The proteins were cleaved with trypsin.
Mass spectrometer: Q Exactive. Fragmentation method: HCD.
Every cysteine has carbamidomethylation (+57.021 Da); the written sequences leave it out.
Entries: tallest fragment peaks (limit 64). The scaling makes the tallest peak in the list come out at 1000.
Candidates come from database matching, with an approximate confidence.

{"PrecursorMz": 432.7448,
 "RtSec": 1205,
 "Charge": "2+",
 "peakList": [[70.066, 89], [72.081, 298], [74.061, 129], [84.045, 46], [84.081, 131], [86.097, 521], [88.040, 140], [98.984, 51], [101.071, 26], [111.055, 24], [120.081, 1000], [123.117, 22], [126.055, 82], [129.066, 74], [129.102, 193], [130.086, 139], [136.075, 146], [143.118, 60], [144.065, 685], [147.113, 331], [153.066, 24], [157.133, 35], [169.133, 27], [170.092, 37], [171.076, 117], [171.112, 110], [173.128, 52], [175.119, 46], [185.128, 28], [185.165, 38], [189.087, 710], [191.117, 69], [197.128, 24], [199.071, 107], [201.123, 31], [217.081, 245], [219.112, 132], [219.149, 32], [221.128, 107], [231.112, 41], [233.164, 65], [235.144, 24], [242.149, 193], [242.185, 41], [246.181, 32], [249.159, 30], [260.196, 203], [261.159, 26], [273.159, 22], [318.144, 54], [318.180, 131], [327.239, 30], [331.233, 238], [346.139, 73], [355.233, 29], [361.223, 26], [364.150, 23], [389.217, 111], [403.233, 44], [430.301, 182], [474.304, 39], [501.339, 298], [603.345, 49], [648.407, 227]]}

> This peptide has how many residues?
Number of residues: 8.

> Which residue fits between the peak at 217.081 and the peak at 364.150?
The gap comes to 147.069. The residue that fits is phenylalanine (F), residue mass 147.068.

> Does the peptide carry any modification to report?
The answer is no.

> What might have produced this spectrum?
DTFAVALK (firm)

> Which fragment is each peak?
{"72.081": "imm(V)", "74.061": "imm(T)", "84.081": "imm(K-NH3)", "86.097": "imm(L/I)", "88.040": "a1+", "120.081": "imm(F)", "129.102": "y1-H2O+", "130.086": "y1-NH3+", "143.118": "int AV-CO", "147.113": "y1+", "157.133": "int AL-CO", "171.112": "int AV", "185.128": "int AL", "189.087": "a2+", "191.117": "int FA-CO", "199.071": "b2-H2O+", "217.081": "b2+", "219.112": "int FA", "242.149": "int AVA", "242.185": "y2-H2O+", "260.196": "y2+", "318.180": "int FAV", "331.233": "y3+", "346.139": "b3-H2O+", "355.233": "int AVAL", "364.150": "b3+", "389.217": "int FAVA", "430.301": "y4+", "501.339": "y5+", "648.407": "y6+"}

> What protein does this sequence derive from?
Extracellular solute-binding protein family 1 (Cthe_0747, A3DDF3, Acetivibrio thermocellus), residues 175 to 182.